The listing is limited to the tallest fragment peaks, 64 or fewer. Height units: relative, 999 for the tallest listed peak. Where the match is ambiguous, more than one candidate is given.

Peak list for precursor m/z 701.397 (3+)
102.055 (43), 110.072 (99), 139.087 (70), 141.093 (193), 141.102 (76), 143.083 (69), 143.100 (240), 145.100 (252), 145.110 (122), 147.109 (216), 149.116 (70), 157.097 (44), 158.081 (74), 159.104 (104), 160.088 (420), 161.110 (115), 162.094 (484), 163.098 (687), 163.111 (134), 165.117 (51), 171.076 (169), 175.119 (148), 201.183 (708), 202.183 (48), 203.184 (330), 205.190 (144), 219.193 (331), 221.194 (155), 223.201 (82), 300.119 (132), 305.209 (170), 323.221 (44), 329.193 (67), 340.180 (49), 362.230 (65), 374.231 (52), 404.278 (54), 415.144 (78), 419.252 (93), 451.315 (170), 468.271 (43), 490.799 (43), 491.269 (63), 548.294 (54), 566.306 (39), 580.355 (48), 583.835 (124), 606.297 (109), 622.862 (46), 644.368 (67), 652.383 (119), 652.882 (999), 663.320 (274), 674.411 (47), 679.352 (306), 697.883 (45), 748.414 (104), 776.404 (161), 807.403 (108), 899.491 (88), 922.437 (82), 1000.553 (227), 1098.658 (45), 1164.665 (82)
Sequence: [iTRAQ8plex]-NEK[iTRAQ8plex]GEVEQEK[iTRAQ8plex]
Certainty: 0.90
Molecular formula: C69[13C]21H152N23[15N]3O30
Monoisotopic mass: 2101.1783 Da
Matched intensity: 8%
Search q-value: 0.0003
Measured neutral mass: 2101.169 Da
What each peak is:
m/z 305.209: intact tag
m/z 451.315: y1
m/z 583.835: b5^2
m/z 419.252: b1
m/z 548.294: b2
m/z 580.355: y2
m/z 697.883: b7^2
m/z 102.055: imm(E)
m/z 490.799: b3^2

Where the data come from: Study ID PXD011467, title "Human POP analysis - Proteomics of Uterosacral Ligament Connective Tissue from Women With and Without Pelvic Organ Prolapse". Species sampled: Homo sapiens. Tissue ground in liquid nitrogen, extracted in SDS/DTT/Tris buffer at 95 °C with sonication, tryptic digestion, iTRAQ labelling, LC-MS/MS on a Q Exactive. Experimental condition: material: uterosacral ligament connective tissue. Proteins were cut into peptides with trypsin. The instrument in this experiment was Q Exactive.